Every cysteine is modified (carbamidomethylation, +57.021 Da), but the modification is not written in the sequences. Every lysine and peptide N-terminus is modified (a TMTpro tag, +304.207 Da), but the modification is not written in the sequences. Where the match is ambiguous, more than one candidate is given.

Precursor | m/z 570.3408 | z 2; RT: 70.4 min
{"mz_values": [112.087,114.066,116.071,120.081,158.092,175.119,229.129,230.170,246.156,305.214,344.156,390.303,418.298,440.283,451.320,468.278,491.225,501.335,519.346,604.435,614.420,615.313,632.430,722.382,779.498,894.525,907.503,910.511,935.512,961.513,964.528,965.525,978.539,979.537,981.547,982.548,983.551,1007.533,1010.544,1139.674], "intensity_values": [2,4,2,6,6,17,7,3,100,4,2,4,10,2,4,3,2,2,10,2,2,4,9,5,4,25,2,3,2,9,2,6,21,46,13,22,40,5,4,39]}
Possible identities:
1) LTIFDAR (99%)
Bonds covered: 6 of 6
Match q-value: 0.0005
From protein: phosphatidylinositol-3,5-bisphosphate 3-phosphatase (Mtmr1, A0A8I5Y1D5)
Protein positions: 361-367
Precursor neutral mass: 1138.667 Da
Peak assignments: imm. R-NH3 = 112.087, imm. F = 120.081, y(1)-NH3 = 158.092, y(1) = 175.119, y(2)-NH3 = 229.129, y(2) = 246.156, intact tag = 305.214, y(3)-NH3 = 344.156, a(1) = 390.303, b(1) = 418.298, y(4)-NH3 = 491.225, b(2)-H2O = 501.335, b(2) = 519.346, a(3) = 604.435, b(3)-H2O = 614.420, b(3) = 632.430, y(6) = 722.382, b(4) = 779.498, b(5) = 894.525, precursor = 1139.674

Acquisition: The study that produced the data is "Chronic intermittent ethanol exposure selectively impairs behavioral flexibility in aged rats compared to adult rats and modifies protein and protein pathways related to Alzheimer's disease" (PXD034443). Source organism: Rattus norvegicus. The sample: material: hippocampus; time: aged (70 weeks old at start); tmt mix: ethanol gavage and water gavage rats; fraction: 13. Proteins were proteolysed with trypsin. Which instrument? Q Exactive HF.